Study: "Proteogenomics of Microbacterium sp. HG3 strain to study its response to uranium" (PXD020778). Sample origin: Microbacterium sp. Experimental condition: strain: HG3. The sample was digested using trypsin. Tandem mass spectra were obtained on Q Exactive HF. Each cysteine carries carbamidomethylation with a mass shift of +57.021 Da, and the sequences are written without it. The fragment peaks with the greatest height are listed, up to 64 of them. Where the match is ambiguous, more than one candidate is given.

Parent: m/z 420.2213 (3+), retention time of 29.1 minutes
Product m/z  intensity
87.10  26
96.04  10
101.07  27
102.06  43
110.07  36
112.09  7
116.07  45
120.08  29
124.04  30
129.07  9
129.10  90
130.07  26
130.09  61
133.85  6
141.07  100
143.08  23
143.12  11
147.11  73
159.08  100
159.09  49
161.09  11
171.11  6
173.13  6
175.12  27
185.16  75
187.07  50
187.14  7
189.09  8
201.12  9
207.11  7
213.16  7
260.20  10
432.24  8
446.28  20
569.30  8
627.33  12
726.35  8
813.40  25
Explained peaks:
101.07	imm Q
102.06	imm E
112.09	imm R-NH3
129.10	y1-H2O
130.09	y1-NH3
147.11	y1
159.08	a2
159.09	imm W
187.07	b2
260.20	y2
446.28	y3
Putative peptide: GEQNRVEWLK
ID confidence: very likely, 90%
Mods: none; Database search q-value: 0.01; Measured neutral mass: 1257.642 Da; Order not shown by the fragments: G1-E2, Q3-E7